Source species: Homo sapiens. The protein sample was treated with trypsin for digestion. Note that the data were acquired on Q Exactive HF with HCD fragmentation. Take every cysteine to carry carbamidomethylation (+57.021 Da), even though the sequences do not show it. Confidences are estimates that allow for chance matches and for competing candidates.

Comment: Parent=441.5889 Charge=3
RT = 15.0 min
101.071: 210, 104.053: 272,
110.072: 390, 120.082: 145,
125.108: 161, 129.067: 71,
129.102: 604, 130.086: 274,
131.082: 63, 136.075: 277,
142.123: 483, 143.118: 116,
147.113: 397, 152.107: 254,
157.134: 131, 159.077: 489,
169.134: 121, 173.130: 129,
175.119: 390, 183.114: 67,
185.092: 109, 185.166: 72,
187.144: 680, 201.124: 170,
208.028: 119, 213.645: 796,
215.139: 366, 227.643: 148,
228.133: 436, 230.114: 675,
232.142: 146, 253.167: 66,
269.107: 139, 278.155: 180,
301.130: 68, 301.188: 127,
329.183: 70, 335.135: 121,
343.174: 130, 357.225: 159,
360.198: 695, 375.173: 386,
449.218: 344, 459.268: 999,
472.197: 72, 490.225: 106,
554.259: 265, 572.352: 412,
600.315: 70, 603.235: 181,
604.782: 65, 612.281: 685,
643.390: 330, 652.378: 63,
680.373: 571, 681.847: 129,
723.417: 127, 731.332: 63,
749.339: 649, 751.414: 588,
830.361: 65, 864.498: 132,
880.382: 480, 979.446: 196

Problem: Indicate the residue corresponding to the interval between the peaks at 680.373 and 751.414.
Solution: The gap comes to 71.041. The residue that fits is alanine (A), residue mass 71.037.

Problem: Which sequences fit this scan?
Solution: {"LRSPPEALVQGR": 0.99}

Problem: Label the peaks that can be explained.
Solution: [(101.071, "immonium Q"), (175.119, "y1+"), (227.643, "b4++"), (232.142, "y2+"), (253.167, "b2-NH3+"), (343.174, "y3-NH3+"), (357.225, "b3+"), (360.198, "y3+"), (459.268, "y4+"), (572.352, "y5+"), (643.390, "y6+"), (652.378, "a6+"), (680.373, "b6+"), (723.417, "a7+"), (751.414, "b7+"), (864.498, "b8+")]